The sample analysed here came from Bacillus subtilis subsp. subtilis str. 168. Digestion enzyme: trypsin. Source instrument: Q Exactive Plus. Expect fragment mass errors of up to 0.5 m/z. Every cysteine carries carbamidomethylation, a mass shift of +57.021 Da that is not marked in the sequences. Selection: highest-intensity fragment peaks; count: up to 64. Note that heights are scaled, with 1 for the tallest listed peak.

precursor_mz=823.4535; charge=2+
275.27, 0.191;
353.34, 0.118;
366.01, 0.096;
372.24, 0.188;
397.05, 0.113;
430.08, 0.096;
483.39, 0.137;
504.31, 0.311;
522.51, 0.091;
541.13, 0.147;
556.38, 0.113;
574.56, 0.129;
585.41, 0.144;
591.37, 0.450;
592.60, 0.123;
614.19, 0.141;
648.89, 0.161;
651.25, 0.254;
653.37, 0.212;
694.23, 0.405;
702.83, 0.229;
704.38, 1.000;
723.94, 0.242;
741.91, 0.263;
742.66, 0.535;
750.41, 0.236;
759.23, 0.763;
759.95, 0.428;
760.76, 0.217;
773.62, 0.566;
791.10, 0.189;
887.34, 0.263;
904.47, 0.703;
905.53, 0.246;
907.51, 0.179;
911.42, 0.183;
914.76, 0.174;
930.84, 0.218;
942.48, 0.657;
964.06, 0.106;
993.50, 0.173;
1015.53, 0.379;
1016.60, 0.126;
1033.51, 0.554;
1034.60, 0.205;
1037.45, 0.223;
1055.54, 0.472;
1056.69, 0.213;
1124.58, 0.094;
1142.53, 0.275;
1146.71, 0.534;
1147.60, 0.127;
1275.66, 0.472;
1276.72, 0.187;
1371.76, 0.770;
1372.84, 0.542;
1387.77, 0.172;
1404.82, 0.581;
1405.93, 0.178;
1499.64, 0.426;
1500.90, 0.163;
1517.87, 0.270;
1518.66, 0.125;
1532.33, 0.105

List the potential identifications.
KIEELESILSNDKK
P(correct): 0.99

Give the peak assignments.
704.38 y6, 1371.76 b12, 759.23 y13(2+), 904.47 y8, 942.48 b8, 1404.82 y12, 1033.51 y9, 1372.84 b12 iso1, 742.66 b6, 1146.71 y10, 1055.54 b9, 1275.66 y11, 591.37 y5, 1499.64 b13, 504.31 y4, 1142.53 b10, 1517.87 y13, 905.53 y8 iso1, 750.41 b13(2+) or y13-H2O(2+), 702.83 y12(2+), 1037.45 b9-H2O, 1056.69 b9 iso1, 1034.60 y9 iso1, 275.27 y2, 372.24 y3-H2O, 1276.72 y11 iso1, 1405.93 y12 iso1, 1387.77 y12-NH3, 585.41 a5, 483.39 b4-NH3, 1147.60 y10 iso1, 353.34 b3-H2O, 1124.58 b10-H2O

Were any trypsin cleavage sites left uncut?
2 missed, following K1 and K13.

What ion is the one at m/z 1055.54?
The signal at m/z 1055.54 corresponds to b9, namely the first 9 residues (KIEELESIL), charge 1+.

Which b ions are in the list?
b6, b8, b9, b10, b12 and b13.

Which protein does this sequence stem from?
DNA topoisomerase 4 subunit A (parC, Q45066), residues 448 to 461.